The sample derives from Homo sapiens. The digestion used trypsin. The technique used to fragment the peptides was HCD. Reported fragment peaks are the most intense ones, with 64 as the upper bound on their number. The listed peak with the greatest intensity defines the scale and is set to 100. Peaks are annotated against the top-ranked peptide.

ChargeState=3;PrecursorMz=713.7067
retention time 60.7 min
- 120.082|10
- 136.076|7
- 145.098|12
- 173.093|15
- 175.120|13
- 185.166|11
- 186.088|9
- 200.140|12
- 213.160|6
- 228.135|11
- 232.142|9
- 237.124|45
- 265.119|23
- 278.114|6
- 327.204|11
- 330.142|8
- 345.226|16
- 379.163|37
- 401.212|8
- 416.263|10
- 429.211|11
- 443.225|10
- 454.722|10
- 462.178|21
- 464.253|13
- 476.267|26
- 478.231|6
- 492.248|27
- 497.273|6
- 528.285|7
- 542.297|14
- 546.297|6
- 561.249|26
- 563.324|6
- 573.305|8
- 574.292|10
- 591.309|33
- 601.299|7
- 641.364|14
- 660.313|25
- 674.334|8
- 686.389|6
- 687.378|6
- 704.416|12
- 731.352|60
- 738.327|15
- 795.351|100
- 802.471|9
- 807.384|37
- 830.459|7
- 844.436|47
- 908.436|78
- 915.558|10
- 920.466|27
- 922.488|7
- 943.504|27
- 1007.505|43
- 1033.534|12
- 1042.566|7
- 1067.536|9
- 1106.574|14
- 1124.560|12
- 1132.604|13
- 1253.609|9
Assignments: y1 at 175.120 | y3 at 345.226 | y4 at 476.267 | y6 at 738.327 | y7 at 795.351 | y8 at 908.436 | y8^2 at 454.722 | y9 at 1007.505 | y10 at 1106.574 | b2 at 265.119 | b3 at 379.163 | b4 at 492.248 | b10 at 1033.534 | b11 at 1132.604 | y6-CH4SO at 674.334 | y7-CH4SO at 731.352 | y8-CH4SO at 844.436 | y9-CH4SO at 943.504 | b5-H2O at 573.305 | b5-NH3 at 574.292 | b6-H2O at 686.389 | b6-NH3 at 687.378 | a2 at 237.124 | a4 at 464.253 | int IV-CO at 185.166 | int GQ at 186.088 | int NI-CO at 200.140 | int IV at 213.160 | int NI at 228.135 | int YN at 278.114 | int NIV at 327.204 | int GSGQ at 330.142 | Y immonium at 136.076
Likeliest peptide: TYNIVLGSGQVVLGM(+15.99)DMGLR
Chance of being right: 0.95
Mods: oxidation on M15
Monoisotopic mass: 2138.0864 Da
Observed mass: 2138.098 Da
Order taken from the database: T1-Y2, V5-Q10, M15-D16, G18-L19